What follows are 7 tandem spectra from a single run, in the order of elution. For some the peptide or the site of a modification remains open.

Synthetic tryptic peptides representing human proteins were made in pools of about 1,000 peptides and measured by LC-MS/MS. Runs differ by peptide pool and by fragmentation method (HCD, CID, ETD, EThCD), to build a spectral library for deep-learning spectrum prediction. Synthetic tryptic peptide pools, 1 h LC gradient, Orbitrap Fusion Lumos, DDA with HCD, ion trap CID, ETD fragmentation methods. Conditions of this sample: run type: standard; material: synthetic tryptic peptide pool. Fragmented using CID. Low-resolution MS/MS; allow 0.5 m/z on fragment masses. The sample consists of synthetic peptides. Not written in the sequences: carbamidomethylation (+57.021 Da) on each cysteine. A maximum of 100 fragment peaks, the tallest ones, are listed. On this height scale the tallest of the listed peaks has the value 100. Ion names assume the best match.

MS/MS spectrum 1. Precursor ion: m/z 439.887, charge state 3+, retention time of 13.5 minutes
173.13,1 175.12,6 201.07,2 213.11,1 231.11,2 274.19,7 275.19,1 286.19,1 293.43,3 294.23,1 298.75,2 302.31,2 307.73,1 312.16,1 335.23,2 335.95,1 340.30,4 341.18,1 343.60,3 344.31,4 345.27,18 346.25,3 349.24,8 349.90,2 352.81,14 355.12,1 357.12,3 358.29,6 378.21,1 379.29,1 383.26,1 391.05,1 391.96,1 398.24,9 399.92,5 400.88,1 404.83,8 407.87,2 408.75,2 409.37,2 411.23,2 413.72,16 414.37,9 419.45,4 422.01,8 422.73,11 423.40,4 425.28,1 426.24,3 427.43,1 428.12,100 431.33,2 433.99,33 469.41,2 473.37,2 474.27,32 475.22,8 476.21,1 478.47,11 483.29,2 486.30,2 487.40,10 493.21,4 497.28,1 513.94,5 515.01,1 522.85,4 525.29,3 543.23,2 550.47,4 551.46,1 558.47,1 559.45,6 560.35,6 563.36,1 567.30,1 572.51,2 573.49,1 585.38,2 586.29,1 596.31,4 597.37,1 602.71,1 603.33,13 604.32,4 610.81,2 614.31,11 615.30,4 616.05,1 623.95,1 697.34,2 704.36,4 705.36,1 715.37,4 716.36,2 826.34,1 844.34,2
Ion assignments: 175.12: y1+ | 201.07: b2+ | 274.19: y2+ | 345.27: y3+ | 349.24: b7-H2O++ | 352.81: y6++ | 357.12: b3+ | 358.29: b7++ | 413.72: b8-H2O++ | 422.73: b8++ | 433.99: p-H2O+++ | 474.27: y4+ | 475.22: y4+ M+1 | 478.47: b9-H2O++ | 487.40: b9++ | 522.85: b10++ | 525.29: b5-H2O+ | 559.45: y10++ | 596.31: b6-H2O+ | 597.37: b6-H2O+ M+1 | 603.33: y5+ | 604.32: y5+ M+1 | 614.31: b6+ | 615.30: b6+ M+1 | 697.34: b7-H2O+ | 704.36: y6+ | 705.36: y6+ M+1 | 715.37: b7+ | 716.36: b7+ M+1
Candidate sequences: {"AEREGATEEAVR": "99%"}
Bond coverage: 8 of 11; Order not fixed by the main ion series: A1-E2, E4-A6

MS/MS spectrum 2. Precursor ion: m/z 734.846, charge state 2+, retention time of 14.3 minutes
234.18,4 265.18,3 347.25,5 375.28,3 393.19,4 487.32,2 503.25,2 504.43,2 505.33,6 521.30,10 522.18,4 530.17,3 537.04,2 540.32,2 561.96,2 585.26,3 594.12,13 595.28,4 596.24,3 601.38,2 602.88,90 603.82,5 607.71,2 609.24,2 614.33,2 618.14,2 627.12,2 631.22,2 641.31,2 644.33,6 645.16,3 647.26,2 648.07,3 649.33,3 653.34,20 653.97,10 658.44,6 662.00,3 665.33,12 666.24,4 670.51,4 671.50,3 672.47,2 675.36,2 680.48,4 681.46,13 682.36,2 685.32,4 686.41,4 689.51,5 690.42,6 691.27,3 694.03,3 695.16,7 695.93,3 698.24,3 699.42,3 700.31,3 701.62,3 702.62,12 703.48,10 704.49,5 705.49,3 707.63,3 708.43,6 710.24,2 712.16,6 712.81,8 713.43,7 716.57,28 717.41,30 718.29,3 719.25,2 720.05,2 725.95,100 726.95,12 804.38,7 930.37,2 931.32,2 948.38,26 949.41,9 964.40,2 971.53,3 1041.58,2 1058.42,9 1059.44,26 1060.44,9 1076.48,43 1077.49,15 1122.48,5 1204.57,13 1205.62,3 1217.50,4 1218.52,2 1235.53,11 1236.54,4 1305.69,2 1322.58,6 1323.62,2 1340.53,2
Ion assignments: 234.18: y2+ | 265.18: b2+ | 347.25: y3+ | 375.28: b3-H2O+ | 393.19: b3+ | 487.32: y5-H2O+ | 503.25: b4-H2O+ | 505.33: y5+ | 521.30: b4+ | 522.18: b4+ M+1 | 602.88: y11++ | 653.34: y12++ | 665.33: y6+ | 666.24: y6+ M+1 | 675.36: b6+ | 725.95: p-H2O++ | 804.38: b7+ | 930.37: y9-H2O+ | 948.38: y9+ | 949.41: y9+ M+1 | 964.40: b8+ | 1058.42: y10-H2O+ | 1059.44: y10-NH3+ | 1060.44: y10-NH3+ M+1 | 1076.48: y10+ | 1077.49: y10+ M+1 | 1122.48: b10+ | 1204.57: y11+ | 1205.62: y11+ M+1 | 1217.50: b11-H2O+ | 1235.53: b11+ | 1236.54: b11+ M+1 | 1322.58: b12+ | 1323.62: b12+ M+1
Candidate sequences: {"YTKQD(-18.01)GECGTLSK": "90%"}
Bond coverage: 10 of 12; Order not fixed by the main ion series: D5-G6, G9-T10

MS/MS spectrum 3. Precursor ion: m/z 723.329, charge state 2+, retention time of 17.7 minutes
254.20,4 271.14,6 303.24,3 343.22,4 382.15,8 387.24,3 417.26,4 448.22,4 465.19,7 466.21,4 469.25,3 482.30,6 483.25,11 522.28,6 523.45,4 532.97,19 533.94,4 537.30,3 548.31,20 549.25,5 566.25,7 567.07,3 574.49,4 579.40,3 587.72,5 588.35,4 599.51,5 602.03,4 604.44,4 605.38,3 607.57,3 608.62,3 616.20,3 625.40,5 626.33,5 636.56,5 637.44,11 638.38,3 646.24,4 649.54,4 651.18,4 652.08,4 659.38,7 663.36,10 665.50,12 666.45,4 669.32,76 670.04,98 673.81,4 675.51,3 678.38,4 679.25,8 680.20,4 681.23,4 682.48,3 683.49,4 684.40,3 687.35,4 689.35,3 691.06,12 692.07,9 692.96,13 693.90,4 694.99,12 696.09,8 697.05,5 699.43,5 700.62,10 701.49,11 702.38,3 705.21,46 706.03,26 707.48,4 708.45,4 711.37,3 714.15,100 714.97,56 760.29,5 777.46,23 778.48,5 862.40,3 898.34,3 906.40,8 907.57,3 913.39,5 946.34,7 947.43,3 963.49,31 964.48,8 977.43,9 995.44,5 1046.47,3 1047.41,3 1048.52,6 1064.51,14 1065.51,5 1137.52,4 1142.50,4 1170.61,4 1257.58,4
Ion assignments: 254.20: b3+ | 303.24: y2+ | 382.15: b4+ | 417.26: y3+ | 465.19: b5-H2O+ | 483.25: b5+ | 522.28: b6-H2O+ | 532.97: y9++ | 548.31: y4+ | 549.25: y4+ M+1 | 663.36: y5+ | 669.32: b7+ | 714.15: p-H2O++ | 777.46: y6+ | 778.48: y6+ M+1 | 898.34: b9+ | 906.40: y7+ | 907.57: y7+ M+1 | 963.49: y8+ | 964.48: y8+ M+1 | 1046.47: y9-H2O+ | 1064.51: y9+ | 1065.51: y9+ M+1
Candidate sequences: {"VD(-18.01)GQTGENDMNKR": "85%", "other": "15%"}
Bond coverage: 9 of 12; Order not fixed by the main ion series: V1-G3, K12-R13

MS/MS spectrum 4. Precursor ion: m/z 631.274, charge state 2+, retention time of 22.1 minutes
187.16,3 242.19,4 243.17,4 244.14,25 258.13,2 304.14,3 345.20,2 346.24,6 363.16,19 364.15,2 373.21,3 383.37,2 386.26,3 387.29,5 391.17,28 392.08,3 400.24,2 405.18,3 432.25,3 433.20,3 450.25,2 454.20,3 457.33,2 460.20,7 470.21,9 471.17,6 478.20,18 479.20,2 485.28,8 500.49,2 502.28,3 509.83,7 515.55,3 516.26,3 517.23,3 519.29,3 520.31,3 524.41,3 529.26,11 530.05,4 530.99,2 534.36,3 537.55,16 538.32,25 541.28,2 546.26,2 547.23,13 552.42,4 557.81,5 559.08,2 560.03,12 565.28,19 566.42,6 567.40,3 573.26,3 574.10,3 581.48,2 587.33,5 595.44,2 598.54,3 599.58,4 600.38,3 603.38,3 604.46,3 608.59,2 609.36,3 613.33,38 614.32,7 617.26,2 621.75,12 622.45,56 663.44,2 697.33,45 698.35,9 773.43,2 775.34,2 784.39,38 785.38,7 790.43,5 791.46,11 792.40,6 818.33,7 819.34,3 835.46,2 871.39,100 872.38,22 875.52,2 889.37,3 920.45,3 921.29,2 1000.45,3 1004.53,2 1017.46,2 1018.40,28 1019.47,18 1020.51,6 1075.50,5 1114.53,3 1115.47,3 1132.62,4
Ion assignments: 187.16: b2+ | 244.14: b3+ or y2+ | 363.16: a4+ | 373.21: b4-H2O+ | 391.17: b4+ | 392.08: b4+ M+1 | 450.25: a5+ | 460.20: b5-H2O+ | 478.20: b5+ | 479.20: b5+ M+1 | 485.28: y5+ | 529.26: y11-H2O++ | 538.32: y11++ | 547.23: b6-H2O+ | 565.28: b6+ | 566.42: b6+ M+1 | 622.45: p-H2O++ | 697.33: y7+ | 698.35: y7+ M+1 | 784.39: y8+ | 785.38: y8+ M+1 | 871.39: y9+ | 872.38: y9+ M+1 | 1018.40: b11+ or y10+ | 1075.50: y11+ | 1115.47: b12+
Candidate sequences: {"DAGFSSPDGSD(-18.01)PK": "75%", "DAGFSSPDGS(-18.01)DPK": "10%", "other": "15%"}
The doubt is over which residue is modified.

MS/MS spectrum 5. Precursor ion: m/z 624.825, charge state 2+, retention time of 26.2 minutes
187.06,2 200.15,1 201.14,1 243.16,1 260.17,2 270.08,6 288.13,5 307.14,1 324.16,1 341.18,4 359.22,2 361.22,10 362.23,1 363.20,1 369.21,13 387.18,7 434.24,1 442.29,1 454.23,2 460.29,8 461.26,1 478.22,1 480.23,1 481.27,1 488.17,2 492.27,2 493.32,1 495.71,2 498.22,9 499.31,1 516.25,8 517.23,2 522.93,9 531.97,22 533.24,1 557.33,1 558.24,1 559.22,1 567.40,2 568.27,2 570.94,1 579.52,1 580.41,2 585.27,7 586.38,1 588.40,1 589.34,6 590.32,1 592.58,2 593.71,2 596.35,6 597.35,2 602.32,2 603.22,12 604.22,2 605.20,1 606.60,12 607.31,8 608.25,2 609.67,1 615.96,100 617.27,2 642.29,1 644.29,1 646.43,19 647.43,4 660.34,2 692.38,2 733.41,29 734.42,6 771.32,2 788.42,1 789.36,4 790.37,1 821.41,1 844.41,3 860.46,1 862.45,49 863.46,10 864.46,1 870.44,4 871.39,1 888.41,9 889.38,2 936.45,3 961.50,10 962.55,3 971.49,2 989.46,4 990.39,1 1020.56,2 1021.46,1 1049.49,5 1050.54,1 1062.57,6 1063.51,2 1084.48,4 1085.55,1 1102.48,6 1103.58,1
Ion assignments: 270.08: b3-H2O+ | 288.13: b3+ | 359.22: a4+ | 361.22: y3+ | 362.23: y3+ M+1 | 369.21: b4-H2O+ | 387.18: b4+ | 460.29: y4+ | 461.26: y4+ M+1 | 488.17: a5+ | 498.22: b5-H2O+ | 499.31: b5-H2O+ M+1 | 516.25: b5+ | 517.23: b5+ M+1 | 522.93: y10-H2O++ | 531.97: y10++ | 585.27: b6-H2O+ | 586.38: b6-H2O+ M+1 | 589.34: y5+ | 590.32: y5+ M+1 | 596.35: y11++ | 603.22: b6+ | 604.22: b6+ M+1 | 615.96: p-H2O++ | 646.43: y6+ | 647.43: y6+ M+1 | 733.41: y7+ | 734.42: y7+ M+1 | 789.36: b8+ | 790.37: b8+ M+1 | 844.41: y8-H2O+ | 862.45: y8+ | 863.46: y8+ M+1 | 870.44: b9-H2O+ | 871.39: b9-H2O+ M+1 | 888.41: b9+ | 889.38: b9+ M+1 | 961.50: y9+ | 962.55: y9+ M+1 | 989.46: b10+ | 990.39: b10+ M+1 | 1062.57: y10+ | 1063.51: y10+ M+1 | 1084.48: b11-H2O+ | 1085.55: b11-H2O+ M+1 | 1102.48: b11+ | 1103.58: b11+ M+1
Candidate sequences: {"GETVESGEVTIK": "99%"}
Bond coverage: 11 of 11; Order not fixed by the main ion series: none

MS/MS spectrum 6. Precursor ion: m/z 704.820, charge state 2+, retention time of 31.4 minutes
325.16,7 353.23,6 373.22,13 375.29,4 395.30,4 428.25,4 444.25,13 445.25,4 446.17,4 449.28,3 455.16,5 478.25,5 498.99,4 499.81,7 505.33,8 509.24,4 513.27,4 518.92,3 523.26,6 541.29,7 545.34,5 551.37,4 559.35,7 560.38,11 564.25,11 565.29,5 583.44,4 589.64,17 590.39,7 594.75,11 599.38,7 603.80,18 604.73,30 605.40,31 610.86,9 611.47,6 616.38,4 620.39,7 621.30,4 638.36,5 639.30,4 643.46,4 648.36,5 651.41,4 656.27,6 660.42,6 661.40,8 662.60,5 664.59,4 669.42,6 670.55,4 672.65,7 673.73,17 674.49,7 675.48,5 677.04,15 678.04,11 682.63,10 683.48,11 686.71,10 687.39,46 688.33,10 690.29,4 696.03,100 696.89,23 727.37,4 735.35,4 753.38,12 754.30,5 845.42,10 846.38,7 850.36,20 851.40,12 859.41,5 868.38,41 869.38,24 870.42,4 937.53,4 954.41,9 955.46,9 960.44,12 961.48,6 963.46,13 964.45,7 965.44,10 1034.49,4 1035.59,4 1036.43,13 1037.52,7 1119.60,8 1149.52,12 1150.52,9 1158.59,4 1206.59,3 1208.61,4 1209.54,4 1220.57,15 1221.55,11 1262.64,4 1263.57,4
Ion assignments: 375.29: b4+ | 395.30: y3+ | 428.25: b5-H2O+ | 509.24: y4+ | 541.29: b6-H2O+ | 559.35: b6+ | 610.86: y11++ | 620.39: y5-H2O+ | 656.27: b7+ | 661.40: y12++ | 696.03: p-H2O++ | 735.35: y6-H2O+ | 753.38: y6+ | 754.30: y6+ M+1 | 850.36: y7+ | 851.40: y7+ M+1 | 963.46: y8+ | 964.45: y8+ M+1 | 1034.49: y9+ | 1149.52: y10+ | 1150.52: y10+ M+1 | 1220.57: y11+ | 1221.55: y11+ M+1 | 1262.64: b12+ | 1263.57: b12+ M+1
Candidate sequences: {"STADALD(-18.01)DENTFK": "50%", "STADALDD(-18.01)ENTFK": "10%", "other": "40%"}
The doubt is over which residue is modified.

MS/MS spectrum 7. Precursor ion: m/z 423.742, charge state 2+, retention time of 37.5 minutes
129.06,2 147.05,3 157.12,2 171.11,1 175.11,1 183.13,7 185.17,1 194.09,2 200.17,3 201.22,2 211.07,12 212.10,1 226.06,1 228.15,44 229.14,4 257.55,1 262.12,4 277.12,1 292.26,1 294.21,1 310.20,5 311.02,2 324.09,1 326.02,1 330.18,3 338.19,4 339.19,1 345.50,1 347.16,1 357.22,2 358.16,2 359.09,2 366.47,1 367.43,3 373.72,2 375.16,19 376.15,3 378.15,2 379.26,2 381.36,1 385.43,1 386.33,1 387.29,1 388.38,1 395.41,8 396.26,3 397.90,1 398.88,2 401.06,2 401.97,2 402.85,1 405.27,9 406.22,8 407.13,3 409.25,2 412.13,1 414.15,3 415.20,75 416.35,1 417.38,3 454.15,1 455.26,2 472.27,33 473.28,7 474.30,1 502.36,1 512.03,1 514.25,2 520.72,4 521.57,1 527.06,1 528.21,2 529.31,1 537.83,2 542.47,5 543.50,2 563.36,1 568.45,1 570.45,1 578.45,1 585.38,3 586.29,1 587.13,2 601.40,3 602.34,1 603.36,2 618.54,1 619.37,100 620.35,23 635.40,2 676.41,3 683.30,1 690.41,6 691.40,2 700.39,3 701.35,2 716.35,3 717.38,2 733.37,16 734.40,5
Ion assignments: 147.05: y1+ | 200.17: a2+ | 211.07: b2-NH3+ | 228.15: b2+ | 262.12: y2+ | 310.20: y5++ | 375.16: b3+ or y3+ | 415.20: p-H2O++ | 472.27: y4+ | 473.28: y4+ M+1 | 585.38: b5+ | 586.29: b5+ M+1 | 601.40: y5-H2O+ | 619.37: y5+ | 620.35: y5+ M+1 | 700.39: b6+ | 701.35: b6+ M+1 | 716.35: y6-NH3+ | 733.37: y6+ | 734.40: y6+ M+1
Candidate sequences: {"LNFPLDK": "99%"}
Bond coverage: 5 of 6; Order not fixed by the main ion series: P4-L5